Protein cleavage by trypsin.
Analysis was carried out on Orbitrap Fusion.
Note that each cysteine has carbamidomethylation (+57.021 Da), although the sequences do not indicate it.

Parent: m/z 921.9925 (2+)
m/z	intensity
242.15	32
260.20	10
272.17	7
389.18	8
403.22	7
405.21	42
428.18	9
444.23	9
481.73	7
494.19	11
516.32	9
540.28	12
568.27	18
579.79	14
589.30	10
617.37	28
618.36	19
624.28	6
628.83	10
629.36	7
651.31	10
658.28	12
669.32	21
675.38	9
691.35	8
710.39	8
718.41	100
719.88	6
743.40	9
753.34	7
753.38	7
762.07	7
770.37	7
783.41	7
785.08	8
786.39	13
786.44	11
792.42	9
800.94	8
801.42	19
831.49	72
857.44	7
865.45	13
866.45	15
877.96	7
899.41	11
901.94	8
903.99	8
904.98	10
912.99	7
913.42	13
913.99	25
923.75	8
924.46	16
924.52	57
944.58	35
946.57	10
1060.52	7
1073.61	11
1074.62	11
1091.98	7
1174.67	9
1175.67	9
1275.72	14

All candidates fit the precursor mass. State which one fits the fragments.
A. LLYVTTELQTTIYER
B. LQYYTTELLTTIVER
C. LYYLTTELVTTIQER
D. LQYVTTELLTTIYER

B

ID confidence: very high, 99%
Explained peaks:
  403.22 y3
  516.32 y4
  617.37 y5
  718.41 y6
  831.49 y7
  944.58 y8
  1073.61 y9
  1174.67 y10
  1275.72 y11
  719.88 y12^2
  801.42 y13^2
  865.45 y14^2
  242.15 b2
  405.21 b3
  568.27 b4
  669.32 b5
  770.37 b6
  899.41 b7
  629.36 y11-H2O^2
  792.42 y13-H2O^2
  651.31 b5-H2O
  753.34 b6-NH3
  540.28 a4
  912.99 precursor-H2O^2
  428.18 int. YYT
  1074.62 y9 M+1
  1175.67 y10 M+1